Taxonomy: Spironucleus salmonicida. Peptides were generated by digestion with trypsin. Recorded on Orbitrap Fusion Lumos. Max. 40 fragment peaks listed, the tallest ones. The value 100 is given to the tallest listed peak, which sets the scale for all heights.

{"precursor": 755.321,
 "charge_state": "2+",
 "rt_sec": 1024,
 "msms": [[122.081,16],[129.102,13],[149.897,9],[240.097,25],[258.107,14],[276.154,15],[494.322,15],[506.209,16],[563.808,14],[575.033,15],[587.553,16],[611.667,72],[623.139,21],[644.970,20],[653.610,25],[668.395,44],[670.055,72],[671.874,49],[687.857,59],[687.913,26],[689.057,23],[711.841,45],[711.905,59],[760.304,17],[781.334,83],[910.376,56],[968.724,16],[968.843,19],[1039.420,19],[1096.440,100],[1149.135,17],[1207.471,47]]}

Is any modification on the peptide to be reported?
No.

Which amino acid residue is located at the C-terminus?
That is lysine (K).

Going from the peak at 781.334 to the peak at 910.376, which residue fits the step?
The spacing comes out at 129.042. That corresponds to glutamate (E), residue mass 129.043.

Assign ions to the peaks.
y2 +EK (276.154) | y4 +DD (506.209) | y6 +FQ (781.334) | y7 +E (910.376) | y8 +E (1039.420) | y9 +G (1096.440) | y10-NH3 (1207.471) | a2 (129.102)

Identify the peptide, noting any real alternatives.
#1 GVEQGEEFQDDEK [almost certain]

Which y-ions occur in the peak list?
y2, y4, y6, y7, y8 and y9.